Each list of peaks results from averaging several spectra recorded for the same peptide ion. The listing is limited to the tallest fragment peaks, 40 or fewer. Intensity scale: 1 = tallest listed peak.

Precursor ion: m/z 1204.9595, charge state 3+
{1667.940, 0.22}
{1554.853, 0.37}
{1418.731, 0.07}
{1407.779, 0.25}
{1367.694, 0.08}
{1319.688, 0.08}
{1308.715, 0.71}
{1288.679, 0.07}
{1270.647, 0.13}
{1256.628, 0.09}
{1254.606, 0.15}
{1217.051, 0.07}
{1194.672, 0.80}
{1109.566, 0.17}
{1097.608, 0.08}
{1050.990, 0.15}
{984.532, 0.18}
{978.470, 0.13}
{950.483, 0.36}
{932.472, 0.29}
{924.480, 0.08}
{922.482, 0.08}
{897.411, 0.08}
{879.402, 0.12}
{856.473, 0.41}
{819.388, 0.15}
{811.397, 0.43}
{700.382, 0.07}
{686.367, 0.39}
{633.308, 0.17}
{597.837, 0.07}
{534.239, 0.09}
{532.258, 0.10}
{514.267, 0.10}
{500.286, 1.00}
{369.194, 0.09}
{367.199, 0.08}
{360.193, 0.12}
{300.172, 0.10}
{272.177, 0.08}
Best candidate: WLSYPGFVPQLGNNADSVIFVNPLQGLWPVER (very likely)
Mods: none
Monoisotopic mass: 3611.8565 Da
Intensity explained: 68%
Stretches of unproven order: W1-L2, S3-V8, P9-L11, G12-V18, G26-L27, P29-R32
Ion assignments:
272.177 → a2
300.172 → b2
369.194 → b3-H2O
500.286 → y4
532.258 → b4-H2O
597.837 → y10++
686.367 → y5
856.473 → y7
922.482 → a8
932.472 → b8-H2O
950.483 → b8
984.532 → y8
1097.608 → y9
1194.672 → y10
1288.679 → b11
1308.715 → y11
1407.779 → y12
1554.853 → y13
1667.940 → y14

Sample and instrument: Material from Escherichia coli was analysed. Acquired with HCD fragmentation.